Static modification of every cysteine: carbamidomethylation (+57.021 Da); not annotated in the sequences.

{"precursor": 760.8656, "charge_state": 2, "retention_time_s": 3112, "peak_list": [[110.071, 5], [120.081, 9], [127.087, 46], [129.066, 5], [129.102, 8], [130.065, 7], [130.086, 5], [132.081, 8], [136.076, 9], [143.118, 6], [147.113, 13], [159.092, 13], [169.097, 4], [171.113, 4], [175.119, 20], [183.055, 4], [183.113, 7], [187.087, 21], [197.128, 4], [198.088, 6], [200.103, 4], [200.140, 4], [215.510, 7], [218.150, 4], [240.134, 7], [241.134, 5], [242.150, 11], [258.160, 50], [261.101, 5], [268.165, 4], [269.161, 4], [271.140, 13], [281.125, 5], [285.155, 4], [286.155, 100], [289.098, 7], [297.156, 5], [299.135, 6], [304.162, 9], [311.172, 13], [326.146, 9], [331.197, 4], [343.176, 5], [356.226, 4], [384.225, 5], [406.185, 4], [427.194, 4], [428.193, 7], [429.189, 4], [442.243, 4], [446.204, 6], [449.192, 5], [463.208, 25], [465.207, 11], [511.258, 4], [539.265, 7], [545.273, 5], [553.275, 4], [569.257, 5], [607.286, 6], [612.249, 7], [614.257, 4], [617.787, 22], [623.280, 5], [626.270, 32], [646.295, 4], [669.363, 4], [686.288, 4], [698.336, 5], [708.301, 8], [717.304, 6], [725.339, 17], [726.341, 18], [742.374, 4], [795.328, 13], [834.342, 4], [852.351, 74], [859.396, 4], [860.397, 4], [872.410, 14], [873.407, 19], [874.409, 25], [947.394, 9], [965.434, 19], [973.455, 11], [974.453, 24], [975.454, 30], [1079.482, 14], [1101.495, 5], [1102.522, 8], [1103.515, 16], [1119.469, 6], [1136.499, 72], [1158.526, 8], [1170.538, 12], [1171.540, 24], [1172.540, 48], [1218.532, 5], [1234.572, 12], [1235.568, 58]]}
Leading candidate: VWVGNLGSTCE[Methyl]ER [more likely than not]; alternatively VWVGNLGSTCEE[Methyl]R [less likely]
Protein match: Similar to arginine/serine-rich splicing factor 7 (Esi_0638_0002, D7G5E4); Taxon: Ectocarpus siliculosus; Precursor neutral mass: 1519.717 Da
Fragment matches, assuming the first: y1 = 175.119, y2 = 304.162, y5 = 708.301, y6 = 795.328, y7 = 852.351, y8 = 965.434, y9 = 1079.482, y10 = 1136.499, y11 = 1235.568, b2 = 286.155, b4 = 442.243, b6 = 669.363, y7-H2O = 834.342, y10-NH3 = 1119.469, y11-NH3 = 1218.532, b5-NH3 = 539.265, a2 = 258.160, internal-VGN = 271.140, internal-GNL = 285.155, internal-WVG = 343.176, internal-VGNL = 384.225, immonium W = 159.092

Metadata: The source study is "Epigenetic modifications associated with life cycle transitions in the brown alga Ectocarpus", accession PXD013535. Species: Ectocarpus siliculosus. Recorded for this sample: strain: Ec32; material: histones from isolated nuclei; extract: acid-extracted histones, SDS-PAGE gel band, protease digest. Proteolytic enzyme: trypsin. MS/MS on Q Exactive HF-X, fragmentation by HCD.